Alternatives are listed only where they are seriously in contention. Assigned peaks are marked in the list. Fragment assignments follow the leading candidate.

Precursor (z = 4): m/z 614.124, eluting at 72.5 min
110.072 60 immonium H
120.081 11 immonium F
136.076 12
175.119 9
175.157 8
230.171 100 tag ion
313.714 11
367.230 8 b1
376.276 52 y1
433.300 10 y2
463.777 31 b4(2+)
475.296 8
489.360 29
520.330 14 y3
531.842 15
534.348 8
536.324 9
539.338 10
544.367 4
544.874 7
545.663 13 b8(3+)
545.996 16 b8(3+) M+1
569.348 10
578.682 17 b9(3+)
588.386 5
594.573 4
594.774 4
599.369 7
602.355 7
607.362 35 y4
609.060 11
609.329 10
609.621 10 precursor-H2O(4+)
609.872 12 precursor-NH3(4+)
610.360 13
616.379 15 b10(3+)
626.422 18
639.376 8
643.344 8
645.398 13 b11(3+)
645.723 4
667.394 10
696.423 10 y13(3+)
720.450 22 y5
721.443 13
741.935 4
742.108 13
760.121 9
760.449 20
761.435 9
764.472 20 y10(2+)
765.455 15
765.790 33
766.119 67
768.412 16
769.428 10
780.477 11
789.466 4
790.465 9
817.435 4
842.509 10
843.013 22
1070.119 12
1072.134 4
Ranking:
* (tmt)-HK(tmt)SDFGK(tmt)FVLSSGK(tmt) 0.99
Molecular formula: C102[13C]16H189N23[15N]4O28
Monoisotopic mass: 2452.4614 Da
Backbone bonds with an ion: 8 of 13
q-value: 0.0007
Protein's organism: Mus musculus
Neutral mass: 2452.467 Da
Order not shown by the fragments: K2-D4, F5-F8

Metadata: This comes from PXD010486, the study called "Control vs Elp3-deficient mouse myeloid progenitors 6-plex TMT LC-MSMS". This sample is of Mus musculus origin. The sample: material: bone marrow myeloid progenitor cells (Lineage- Sca1- Kit+); genotypes mixed: control (Elp3 floxed) and Elp3-deficient (Elp3 floxed vav-iCre), 3 each. Proteolytic enzyme: trypsin. The mass spectrometer was Q Exactive.